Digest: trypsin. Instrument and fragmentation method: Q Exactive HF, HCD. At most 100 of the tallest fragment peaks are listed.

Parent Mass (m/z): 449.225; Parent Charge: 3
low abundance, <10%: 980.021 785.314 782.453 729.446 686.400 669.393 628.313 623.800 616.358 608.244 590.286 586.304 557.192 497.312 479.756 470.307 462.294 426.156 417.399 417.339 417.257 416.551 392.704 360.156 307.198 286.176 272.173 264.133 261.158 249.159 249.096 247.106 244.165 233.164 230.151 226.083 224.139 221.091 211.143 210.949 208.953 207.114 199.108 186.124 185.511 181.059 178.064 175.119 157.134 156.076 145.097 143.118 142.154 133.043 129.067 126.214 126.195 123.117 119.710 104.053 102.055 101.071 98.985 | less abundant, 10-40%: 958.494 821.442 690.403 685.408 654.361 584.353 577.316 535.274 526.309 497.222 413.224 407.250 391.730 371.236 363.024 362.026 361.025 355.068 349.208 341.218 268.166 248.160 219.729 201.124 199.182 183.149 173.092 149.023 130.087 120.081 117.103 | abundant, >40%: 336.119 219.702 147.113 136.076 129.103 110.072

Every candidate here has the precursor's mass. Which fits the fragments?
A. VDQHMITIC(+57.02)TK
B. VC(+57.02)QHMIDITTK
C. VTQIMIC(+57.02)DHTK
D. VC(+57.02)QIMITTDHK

Chosen: B (VC(+57.02)QHMIDITTK). Matched b and y ions per candidate: 3 for A, 10 for B, 5 for C and 4 for D.

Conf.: 0.99
Peak labels: y1 at 147.11; y2 at 248.16; y3 at 349.21; y4 at 462.29; y5 at 577.32; y6 at 690.40; y7 at 821.44; y8 at 958.49; y8(2+) at 479.76; y10(2+) at 623.80; y1-H2O at 129.10; y1-NH3 at 130.09; y2-H2O at 230.15; y9-NH3(2+) at 535.27; internal MID at 360.16; internal C(+57.02)QH at 426.16; internal C(+57.02)QHM at 557.19; immonium Q at 101.07; immonium M at 104.05; immonium H at 110.07; immonium C(cam) at 133.04